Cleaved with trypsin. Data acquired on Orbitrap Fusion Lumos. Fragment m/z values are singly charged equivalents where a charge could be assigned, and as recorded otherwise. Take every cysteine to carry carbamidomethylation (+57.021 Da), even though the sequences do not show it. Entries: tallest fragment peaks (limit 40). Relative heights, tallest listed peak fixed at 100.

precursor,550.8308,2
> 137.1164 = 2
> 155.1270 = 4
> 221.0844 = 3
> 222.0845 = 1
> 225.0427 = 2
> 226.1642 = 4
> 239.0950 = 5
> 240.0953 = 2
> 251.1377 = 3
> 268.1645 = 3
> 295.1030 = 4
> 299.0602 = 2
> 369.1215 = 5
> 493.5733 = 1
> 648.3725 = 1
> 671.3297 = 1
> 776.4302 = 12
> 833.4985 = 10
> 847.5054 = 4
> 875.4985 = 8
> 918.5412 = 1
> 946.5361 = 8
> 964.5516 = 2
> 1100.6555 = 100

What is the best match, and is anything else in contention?
* TR[Label:13C(6)15N(4)]PPSVQVAK[Label:13C(6)15N(2)] (prob. 99%)

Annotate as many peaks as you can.
y1	155.13
y2	226.16
y8	833.50
b2	268.16
b6	648.37
b7	776.43
b8	875.50
b9	946.54
y1-H2O	137.12
b2-NH3	251.14
a8	847.51
a9	918.54
p	1100.66

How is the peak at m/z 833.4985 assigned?
At m/z 833.4985: y8, corresponding to the last 8 residues (PPSVQVAK), charge 1+.

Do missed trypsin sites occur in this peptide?
Zero.